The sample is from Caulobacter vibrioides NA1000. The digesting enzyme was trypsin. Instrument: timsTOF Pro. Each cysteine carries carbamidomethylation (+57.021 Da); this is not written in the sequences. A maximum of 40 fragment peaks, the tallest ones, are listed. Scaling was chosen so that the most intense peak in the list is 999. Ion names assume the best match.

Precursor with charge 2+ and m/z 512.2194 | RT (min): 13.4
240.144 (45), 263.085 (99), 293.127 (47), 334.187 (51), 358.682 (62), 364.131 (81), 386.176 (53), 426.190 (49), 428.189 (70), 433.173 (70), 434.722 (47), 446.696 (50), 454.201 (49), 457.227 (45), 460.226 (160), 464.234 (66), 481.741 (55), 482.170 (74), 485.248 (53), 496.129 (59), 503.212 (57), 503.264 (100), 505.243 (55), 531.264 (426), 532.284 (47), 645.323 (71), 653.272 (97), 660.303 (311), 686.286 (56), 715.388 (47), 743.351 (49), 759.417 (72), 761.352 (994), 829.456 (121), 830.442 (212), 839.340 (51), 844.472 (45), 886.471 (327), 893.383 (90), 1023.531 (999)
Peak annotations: y4 = 460.226 | y5 = 531.264 | y6 = 660.303 | y7 = 761.352 | y8^2 = 446.696 | b2 = 263.085 | b3 = 364.131 | y3-17 = 386.176 | y7-18 = 743.351 | precursor-18^2 = 503.212 | MTEA internal = 433.173
Ranked matches: {"MMTEAGNNR": "99%"}
Mods: none | Bonds covered: 5 of 8 | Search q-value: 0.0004 | Order taken from the database: G6-R9